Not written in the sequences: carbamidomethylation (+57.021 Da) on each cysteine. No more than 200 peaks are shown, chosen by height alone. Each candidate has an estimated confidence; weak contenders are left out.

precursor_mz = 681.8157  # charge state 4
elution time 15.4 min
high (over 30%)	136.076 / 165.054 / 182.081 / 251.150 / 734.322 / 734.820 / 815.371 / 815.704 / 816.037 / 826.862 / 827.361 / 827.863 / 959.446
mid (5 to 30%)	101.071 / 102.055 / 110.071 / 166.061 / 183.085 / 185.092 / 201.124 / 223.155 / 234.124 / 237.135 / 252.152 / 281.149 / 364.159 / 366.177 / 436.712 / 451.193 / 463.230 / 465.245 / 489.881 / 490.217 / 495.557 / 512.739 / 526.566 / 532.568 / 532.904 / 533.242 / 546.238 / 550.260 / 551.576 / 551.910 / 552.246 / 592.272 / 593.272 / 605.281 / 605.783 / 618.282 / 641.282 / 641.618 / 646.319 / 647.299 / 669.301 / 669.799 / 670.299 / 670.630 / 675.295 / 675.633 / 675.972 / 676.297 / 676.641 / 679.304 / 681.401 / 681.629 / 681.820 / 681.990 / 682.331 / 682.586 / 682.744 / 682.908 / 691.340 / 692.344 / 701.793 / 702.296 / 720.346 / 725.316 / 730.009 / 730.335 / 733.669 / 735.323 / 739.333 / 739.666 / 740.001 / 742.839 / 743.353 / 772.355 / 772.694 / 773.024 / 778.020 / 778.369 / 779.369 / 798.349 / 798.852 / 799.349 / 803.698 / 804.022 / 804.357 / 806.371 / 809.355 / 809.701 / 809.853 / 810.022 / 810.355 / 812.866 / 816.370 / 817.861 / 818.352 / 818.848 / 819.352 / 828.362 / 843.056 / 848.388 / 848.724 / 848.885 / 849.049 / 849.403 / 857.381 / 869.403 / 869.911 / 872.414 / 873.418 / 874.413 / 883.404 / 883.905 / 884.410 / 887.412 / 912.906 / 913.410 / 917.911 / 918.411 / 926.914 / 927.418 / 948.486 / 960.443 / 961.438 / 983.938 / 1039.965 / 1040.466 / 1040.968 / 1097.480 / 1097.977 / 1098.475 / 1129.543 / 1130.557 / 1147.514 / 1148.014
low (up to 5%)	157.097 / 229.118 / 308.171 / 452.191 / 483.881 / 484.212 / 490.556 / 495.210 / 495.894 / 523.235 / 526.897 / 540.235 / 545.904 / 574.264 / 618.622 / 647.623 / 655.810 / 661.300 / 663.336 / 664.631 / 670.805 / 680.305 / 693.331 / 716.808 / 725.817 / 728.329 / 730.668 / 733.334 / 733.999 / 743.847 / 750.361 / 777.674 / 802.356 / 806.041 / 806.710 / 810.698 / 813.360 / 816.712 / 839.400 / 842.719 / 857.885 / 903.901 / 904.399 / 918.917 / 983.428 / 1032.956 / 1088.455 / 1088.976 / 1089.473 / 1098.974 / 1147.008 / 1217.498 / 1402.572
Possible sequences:
1) LHGQEQGHHGQEEQGLSPEHVEVY: 0.99
Modified residues: none | Intensity explained: 65% | Bond coverage: 17 of 23 | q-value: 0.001 | Protein match: Protamine-2 (PRM2, P04554) | Organism: Homo sapiens | Termini: one end was not made by the enzyme
Annotated peaks:
101.071 Imm-Q
102.055 Imm-E
110.071 Imm-H
136.076 Imm-Y
157.097 int(SP-CO)
182.081 y1
183.085 y1 iso1
185.092 int(SP)
201.124 int(LS)
223.155 a2
229.118 int(VE)
237.135 int(HV)
251.150 b2
252.152 b2 iso1
281.149 y2
308.171 b3
364.159 int(PEH)
366.177 int(EHV)
436.712 y7++
451.193 int(SPEH)
452.191 int(HGQE)
463.230 int(PEHV)
465.245 int(HVEV)
489.881 b13+++
490.217 b13+++ iso1
490.556 b13+++ iso2
512.739 b9++
532.568 b14+++
532.904 b14+++ iso1
533.242 b14+++ iso2
551.576 b15+++
551.910 b15+++ iso1
552.246 b15+++ iso2
592.272 int(PEHVE)
593.272 int(PEHVE) iso1
605.281 b11++
605.783 b11++ iso1
618.282 b17+++
618.622 b17+++ iso1
646.319 y5
669.799 b12++
670.299 b12++ iso1
670.805 b12++ iso2
681.820 precursor++++
691.340 int(PEHVEV)
692.344 int(PEHVEV) iso1
693.331 b6
725.316 b13-H2O++
725.817 b13-H2O++ iso1
734.322 b13++
734.820 b13++ iso1
735.323 b13++ iso2
739.333 b20+++
739.666 b20+++ iso1
740.001 b20+++ iso2
772.355 b21+++
772.694 b21+++ iso1
773.024 b21+++ iso2
798.349 b14++
798.852 b14++ iso1
799.349 b14++ iso2
815.371 b22+++
815.704 b22+++ iso1
816.037 b22+++ iso2
816.370 b22+++ iso3
817.861 b15-H2O++
818.352 b15-NH3++
818.848 b15-NH3++ iso1
819.352 b15-NH3++ iso2
826.862 b15++
827.361 b15++ iso1
827.863 b15++ iso2
828.362 b15++ iso3
848.388 b23+++
848.724 b23+++ iso1
869.403 b8-H2O
872.414 y7
873.418 y7 iso1
883.404 b16++
883.905 b16++ iso1
884.410 b16++ iso2
887.412 b8
917.911 b17-H2O++
918.411 b17-H2O++ iso1
918.917 b17-H2O++ iso2
926.914 b17++
927.418 b17++ iso1
959.446 y8
960.443 y8 iso1
1039.965 b19++
1040.466 b19++ iso1
1040.968 b19++ iso2
1129.543 y10

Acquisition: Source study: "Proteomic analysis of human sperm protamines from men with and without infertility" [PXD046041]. Biological source: Homo sapiens. Experimental condition: material: sperm; extract: acid-extracted protamines, gel bands of protamine 1 and 2. Enzymatic digestion was performed using chymotrypsin. Spectra from Orbitrap Fusion Lumos.